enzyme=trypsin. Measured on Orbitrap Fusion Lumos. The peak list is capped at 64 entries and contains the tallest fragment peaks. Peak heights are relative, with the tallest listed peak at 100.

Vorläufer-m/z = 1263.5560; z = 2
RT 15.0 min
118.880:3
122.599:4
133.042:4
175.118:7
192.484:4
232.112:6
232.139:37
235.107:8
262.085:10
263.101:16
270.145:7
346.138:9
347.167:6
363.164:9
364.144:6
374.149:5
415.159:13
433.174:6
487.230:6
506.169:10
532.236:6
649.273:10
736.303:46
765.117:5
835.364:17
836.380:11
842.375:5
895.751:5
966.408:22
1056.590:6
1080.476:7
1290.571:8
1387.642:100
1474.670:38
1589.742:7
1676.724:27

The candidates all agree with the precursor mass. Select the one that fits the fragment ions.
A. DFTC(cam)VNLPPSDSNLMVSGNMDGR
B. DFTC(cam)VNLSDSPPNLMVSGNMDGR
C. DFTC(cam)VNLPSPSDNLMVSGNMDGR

B, namely DFTC(cam)VNLSDSPPNLMVSGNMDGR. b and y ions matched in the spectrum: 10 for A, 13 for B and 10 for C.

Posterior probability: 99%
Identified fragments:
- 133.042: immonium C(cam)
- 175.118: y1
- 232.139: y2
- 235.107: a2
- 262.085: TC(cam) internal
- 263.101: b2
- 346.138: b3-18
- 347.167: y3
- 364.144: b3
- 374.149: C(cam)VN internal
- 487.230: C(cam)VNL internal
- 506.169: b4-18
- 649.273: y6
- 736.303: y7
- 835.364: y8
- 966.408: y9
- 1290.571: y12
- 1387.642: y13
- 1474.670: y14
- 1676.724: y16